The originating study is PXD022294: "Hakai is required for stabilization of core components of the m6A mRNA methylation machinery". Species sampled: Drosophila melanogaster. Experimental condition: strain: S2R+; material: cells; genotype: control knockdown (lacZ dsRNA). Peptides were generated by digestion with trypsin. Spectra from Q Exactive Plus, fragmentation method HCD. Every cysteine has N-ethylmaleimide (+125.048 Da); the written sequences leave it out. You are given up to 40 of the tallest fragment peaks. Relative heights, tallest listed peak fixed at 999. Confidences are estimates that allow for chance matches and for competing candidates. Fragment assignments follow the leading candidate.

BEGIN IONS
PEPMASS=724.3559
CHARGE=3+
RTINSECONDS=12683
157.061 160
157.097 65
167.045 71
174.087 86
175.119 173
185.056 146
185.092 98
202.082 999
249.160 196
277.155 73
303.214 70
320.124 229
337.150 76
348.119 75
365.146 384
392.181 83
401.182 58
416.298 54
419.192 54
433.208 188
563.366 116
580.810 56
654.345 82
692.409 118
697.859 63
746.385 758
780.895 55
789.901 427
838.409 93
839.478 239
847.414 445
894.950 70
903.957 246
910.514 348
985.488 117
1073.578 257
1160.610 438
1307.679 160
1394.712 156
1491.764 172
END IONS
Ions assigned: 175.119 = y_1, 303.214 = y_2, 416.298 = y_3, 563.366 = y_4, 692.409 = y_5, 839.478 = y_6, 910.514 = y_7, 1073.578 = y_8, 1160.610 = y_9, 580.810 = y_9^2+, 1307.679 = y_10, 654.345 = y_10^2+, 1394.712 = y_11, 697.859 = y_11^2+, 1491.764 = y_12, 746.385 = y_12^2+, 789.901 = y_13^2+, 847.414 = y_14^2+, 903.957 = y_15^2+, 985.488 = y_16^2+, 202.082 = b_2, 365.146 = b_3, 780.895 = y_13-H2O^2+, 838.409 = y_14-H2O^2+, 894.950 = y_15-H2O^2+, 185.056 = b_2-NH3, 348.119 = b_3-NH3, 174.087 = a_2, 337.150 = a_3, 157.097 = int(SP-CO), 185.092 = int(SP), 249.160 = int(YL-CO), 277.155 = int(YL), 392.181 = int(YLD), 419.192 = int(SPSF)
Candidate sequences:
  SNYLDSPSFSYAFEFLKR | 99%
Mods: none
Molecular formula: C102H143N23O30
Precursor error: +4.0 ppm
Explained intensity: 91%
Cleavages seen: 16 of 17
Order not fixed by the main ion series: S1-N2